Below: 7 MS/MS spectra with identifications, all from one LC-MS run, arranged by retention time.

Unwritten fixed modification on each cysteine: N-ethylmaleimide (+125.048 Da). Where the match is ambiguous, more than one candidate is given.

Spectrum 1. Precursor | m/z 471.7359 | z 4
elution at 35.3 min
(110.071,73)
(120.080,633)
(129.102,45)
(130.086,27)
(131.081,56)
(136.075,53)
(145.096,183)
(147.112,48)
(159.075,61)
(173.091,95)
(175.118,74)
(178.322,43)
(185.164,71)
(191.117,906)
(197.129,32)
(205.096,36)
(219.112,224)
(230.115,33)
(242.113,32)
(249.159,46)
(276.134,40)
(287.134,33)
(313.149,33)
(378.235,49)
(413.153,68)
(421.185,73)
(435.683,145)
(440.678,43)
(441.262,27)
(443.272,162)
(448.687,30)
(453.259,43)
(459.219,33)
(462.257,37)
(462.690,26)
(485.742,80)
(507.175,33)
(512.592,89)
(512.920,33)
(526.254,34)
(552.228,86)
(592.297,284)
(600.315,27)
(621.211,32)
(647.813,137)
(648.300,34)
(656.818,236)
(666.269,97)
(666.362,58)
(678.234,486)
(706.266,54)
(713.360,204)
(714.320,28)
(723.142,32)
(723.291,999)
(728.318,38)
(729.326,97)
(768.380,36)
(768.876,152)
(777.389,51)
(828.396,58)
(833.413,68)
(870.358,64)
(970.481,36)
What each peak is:
147.112 → y(1) +K
526.254 → y(4) +SYE
833.413 → y(7) +GLH
970.481 → y(8) +H
485.742 → y(8) 2+
592.297 → y(11) 2+ +GGV
656.818 → y(12) 2+ +E
713.360 → y(13) 2+ +L
777.389 → y(14) 2+ +Q
173.091 → b(2) +TA
459.219 → b(5) +SAQ
129.102 → y(1)-H2O
130.086 → y(1)-NH3
647.813 → y(12)-H2O 2+
648.300 → y(12)-NH3 2+
768.380 → y(14)-H2O 2+
768.876 → y(14)-NH3 2+
242.113 → b(3)-H2O
313.149 → b(4)-H2O
145.096 → a(2)
230.115 → ASA internal
287.134 → SAQ internal
110.071 → Imm-H
136.075 → Imm-Y
Peptide call: TASAQLEGGVHGLHSYEK, near certain
Bonds covered: 9 of 17; Neutral mass: 1882.914 Da

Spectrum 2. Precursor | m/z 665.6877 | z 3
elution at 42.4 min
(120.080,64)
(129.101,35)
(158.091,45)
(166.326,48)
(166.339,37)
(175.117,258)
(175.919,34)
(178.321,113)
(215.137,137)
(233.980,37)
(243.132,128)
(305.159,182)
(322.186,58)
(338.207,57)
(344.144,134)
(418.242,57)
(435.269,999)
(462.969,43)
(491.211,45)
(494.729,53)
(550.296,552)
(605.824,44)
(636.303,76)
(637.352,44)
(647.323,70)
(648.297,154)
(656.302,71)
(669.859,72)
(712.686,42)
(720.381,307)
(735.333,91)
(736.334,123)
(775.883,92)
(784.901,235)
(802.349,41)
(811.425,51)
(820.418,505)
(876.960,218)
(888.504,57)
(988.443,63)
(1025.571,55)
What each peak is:
888.504 → y(10)
1025.571 → y(11) +H
605.824 → y(13) 2+ +GQ
669.859 → y(15) 2+ +GA
720.381 → y(16) 2+ +T
784.901 → y(17) 2+ +E
820.418 → y(18) 2+ +A
876.960 → y(19) 2+ +I
243.132 → b(2) +EL
129.101 → y(1)-H2O
322.186 → y(7)-H2O 2+
775.883 → y(17)-H2O 2+
811.425 → y(18)-H2O 2+
338.207 → b(3)-H2O
215.137 → a(2)
Peptide call: ELIAETGAGQHGVATATVAAK, very likely
Bonds covered: 8 of 20; Organism: Yarrowia lipolytica; Neutral mass: 1994.041 Da

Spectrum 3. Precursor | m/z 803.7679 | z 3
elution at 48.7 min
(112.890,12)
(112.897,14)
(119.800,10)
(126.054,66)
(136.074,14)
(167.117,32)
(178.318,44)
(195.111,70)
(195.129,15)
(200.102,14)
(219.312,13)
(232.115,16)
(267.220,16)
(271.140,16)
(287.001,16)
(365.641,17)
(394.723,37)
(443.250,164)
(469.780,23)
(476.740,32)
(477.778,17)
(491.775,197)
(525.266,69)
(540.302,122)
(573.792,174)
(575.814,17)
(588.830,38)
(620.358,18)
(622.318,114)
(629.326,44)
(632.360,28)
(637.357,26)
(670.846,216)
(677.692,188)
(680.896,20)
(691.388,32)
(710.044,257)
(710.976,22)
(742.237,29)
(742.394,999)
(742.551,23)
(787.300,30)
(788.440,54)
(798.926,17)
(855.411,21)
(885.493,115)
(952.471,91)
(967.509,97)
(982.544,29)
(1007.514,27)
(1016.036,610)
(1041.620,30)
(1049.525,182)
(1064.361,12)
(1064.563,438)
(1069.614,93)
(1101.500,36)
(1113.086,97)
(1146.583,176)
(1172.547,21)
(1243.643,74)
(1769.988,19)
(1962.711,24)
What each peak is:
629.326 → y(5)
952.471 → y(8) +PPE
476.740 → y(8) 2+
1049.525 → y(9) +P
525.266 → y(9) 2+
1146.583 → y(10) +P
573.792 → y(10) 2+
622.318 → y(11) 2+ +P
670.846 → y(12) 2+ +P
967.509 → y(18) 2+
1016.036 → y(19) 2+ +P
1064.563 → y(20) 2+ +P
710.044 → y(20) 3+
1113.086 → y(21) 2+ +P
742.394 → y(21) 3+
1069.614 → b(11)
632.360 → b(13) 2+ +PP
680.896 → b(14) 2+ +P
1007.514 → y(19)-NH3 2+
167.117 → b(2)-H2O
1041.620 → a(11)
195.111 → PP internal
Peptide call: IAPPPPTRAPAPPPPPPEPEVER, near certain
Bonds covered: 10 of 22; Neutral mass: 2408.282 Da

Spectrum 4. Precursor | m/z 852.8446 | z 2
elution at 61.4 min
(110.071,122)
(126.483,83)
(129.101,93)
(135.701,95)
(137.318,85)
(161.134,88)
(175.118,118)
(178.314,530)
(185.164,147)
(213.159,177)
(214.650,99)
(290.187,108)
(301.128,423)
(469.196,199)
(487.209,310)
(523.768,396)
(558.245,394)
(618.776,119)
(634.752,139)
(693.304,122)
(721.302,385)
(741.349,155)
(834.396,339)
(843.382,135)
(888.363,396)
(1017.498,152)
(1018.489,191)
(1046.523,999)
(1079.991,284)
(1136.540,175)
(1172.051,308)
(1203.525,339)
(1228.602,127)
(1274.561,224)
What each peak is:
175.118 → y(1) +R
888.363 → y(6)
1203.525 → y(9) +DTV
1274.561 → y(10) +A
693.304 → y(11)-H2O 2+
Peptide call: GEDEADTVGCCSLR, very likely
Bonds covered: 4 of 13; Neutral mass: 1703.675 Da

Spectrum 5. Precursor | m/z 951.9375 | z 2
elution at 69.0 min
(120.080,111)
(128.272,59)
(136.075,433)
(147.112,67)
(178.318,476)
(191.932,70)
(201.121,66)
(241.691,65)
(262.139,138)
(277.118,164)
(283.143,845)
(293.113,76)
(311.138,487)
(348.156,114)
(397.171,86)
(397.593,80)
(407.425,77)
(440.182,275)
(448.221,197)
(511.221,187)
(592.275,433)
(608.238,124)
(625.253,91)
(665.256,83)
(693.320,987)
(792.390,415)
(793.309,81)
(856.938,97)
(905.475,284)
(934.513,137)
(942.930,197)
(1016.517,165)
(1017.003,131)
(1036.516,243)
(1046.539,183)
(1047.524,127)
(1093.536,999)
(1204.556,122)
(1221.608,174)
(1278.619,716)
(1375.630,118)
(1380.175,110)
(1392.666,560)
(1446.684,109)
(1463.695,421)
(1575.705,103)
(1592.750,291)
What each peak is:
147.112 → y(1) +K
262.139 → y(2) +D
448.221 → y(3) +W
592.275 → y(5) +GS
693.320 → y(6) +T
792.390 → y(7) +V
905.475 → y(8) +L
1036.516 → y(9) +M
1093.536 → y(10) +G
1221.608 → y(11) +Q
1278.619 → y(12) +G
1392.666 → y(13) +N
1463.695 → y(14) +A
1592.750 → y(15) +E
311.138 → b(2) +YF
440.182 → b(3) +E
511.221 → b(4) +A
625.253 → b(5) +N
1204.556 → y(11)-NH3
1375.630 → y(13)-NH3
1446.684 → y(14)-NH3
1575.705 → y(15)-NH3
608.238 → b(5)-NH3
665.256 → b(6)-NH3
793.309 → b(7)-NH3
283.143 → a(2)
942.930 → precursor-H2O 2+
277.118 → FE internal
348.156 → FEA internal
120.080 → Imm-F
136.075 → Imm-Y
Peptide call: YFEANGQGMLVTGSWDK, near certain
Bonds covered: 14 of 16; Neutral mass: 1901.860 Da

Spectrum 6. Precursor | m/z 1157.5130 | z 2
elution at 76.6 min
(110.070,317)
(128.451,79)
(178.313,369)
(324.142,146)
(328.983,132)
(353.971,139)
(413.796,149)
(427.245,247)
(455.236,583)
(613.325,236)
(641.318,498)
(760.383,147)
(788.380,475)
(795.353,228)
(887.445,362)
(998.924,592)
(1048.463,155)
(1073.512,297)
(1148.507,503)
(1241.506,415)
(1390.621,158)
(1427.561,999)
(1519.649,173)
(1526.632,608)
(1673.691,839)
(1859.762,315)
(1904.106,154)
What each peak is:
795.353 → y(7)
1241.506 → y(11)
1427.561 → y(13) +GE
1526.632 → y(14) +V
1673.691 → y(15) +F
1859.762 → y(16) +W
998.924 → y(17) 2+ +H
1048.463 → y(18) 2+ +V
455.236 → b(4)
641.318 → b(5) +W
788.380 → b(6) +F
887.445 → b(7) +V
1073.512 → b(9) +GE
1390.621 → b(12) +GME
1519.649 → b(13) +E
427.245 → a(4)
760.383 → a(6)
1148.507 → precursor-H2O 2+
324.142 → HW internal
110.070 → Imm-H
Peptide call: AFVHWFVGEGMEEGEFSEAR, very likely
Bonds covered: 9 of 19; Neutral mass: 2313.011 Da

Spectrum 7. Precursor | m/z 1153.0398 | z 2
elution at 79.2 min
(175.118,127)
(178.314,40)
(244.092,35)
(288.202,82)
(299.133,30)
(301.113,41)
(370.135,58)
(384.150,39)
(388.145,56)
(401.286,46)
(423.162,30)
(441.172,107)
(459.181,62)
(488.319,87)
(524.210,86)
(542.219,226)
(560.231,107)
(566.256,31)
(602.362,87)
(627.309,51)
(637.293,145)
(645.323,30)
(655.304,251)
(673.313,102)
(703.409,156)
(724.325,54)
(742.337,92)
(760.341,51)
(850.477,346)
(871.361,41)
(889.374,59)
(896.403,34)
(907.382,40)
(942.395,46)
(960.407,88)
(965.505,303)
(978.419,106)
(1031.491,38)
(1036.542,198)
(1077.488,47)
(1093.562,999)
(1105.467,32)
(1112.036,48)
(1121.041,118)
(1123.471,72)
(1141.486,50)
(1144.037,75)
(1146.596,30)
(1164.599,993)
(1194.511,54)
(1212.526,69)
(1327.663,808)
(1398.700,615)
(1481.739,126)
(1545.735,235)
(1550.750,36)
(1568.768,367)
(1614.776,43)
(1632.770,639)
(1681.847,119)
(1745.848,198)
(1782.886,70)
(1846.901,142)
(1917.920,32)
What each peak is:
175.118 → y(1) +R
288.202 → y(2) +L
401.286 → y(3) +L
488.319 → y(4) +S
602.362 → y(5) +N
703.409 → y(6) +T
850.477 → y(7) +F
965.505 → y(8) +D
1036.542 → y(9) +A
1093.562 → y(10) +G
1164.599 → y(11) +A
1327.663 → y(12) +Y
1398.700 → y(13) +A
1545.735 → y(14) +M[Oxidation]
1632.770 → y(15) +S
1745.848 → y(16) +L
1846.901 → y(17) +T
1917.920 → y(18) +A
1031.491 → y(20) 2+ +GS
244.092 → b(3) +DGA
301.113 → b(4) +G
388.145 → b(5) +S
459.181 → b(6) +A
560.231 → b(7) +T
673.313 → b(8) +L
760.341 → b(9) +S
907.382 → b(10) +M[Oxidation]
978.419 → b(11) +A
1141.486 → b(12) +Y
1212.526 → b(13) +A
1146.596 → y(11)-H2O
1481.739 → y(14)-CH4SO
1568.768 → y(15)-CH4SO
1681.847 → y(16)-CH4SO
370.135 → b(5)-H2O
441.172 → b(6)-H2O
542.219 → b(7)-H2O
655.304 → b(8)-H2O
742.337 → b(9)-H2O
889.374 → b(10)-H2O
960.407 → b(11)-H2O
1077.488 → b(12)-CH4SO
1123.471 → b(12)-H2O
1194.511 → b(13)-H2O
645.323 → a(8)
1121.041 → precursor-CH4SO 2+
1144.037 → precursor-H2O 2+
Peptide call: DGAGSATLSM[Oxidation]AYAGADFTNSLLR, near certain
Bonds covered: 20 of 22; Neutral mass: 2304.065 Da

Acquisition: Species listed for the study: Yarrowia lipolytica and Rhodotorula toruloides. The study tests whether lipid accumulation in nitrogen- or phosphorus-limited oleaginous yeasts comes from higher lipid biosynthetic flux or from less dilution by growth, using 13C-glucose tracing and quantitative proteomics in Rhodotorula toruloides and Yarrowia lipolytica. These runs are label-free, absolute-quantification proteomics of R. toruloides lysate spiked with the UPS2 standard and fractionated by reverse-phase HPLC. Sample details: strain: IFO0880; material: cells; method: label-free data-dependent acquisition, Orbitrap Fusion Lumos. Proteolysis was carried out with trypsin. Frag. method: HCD.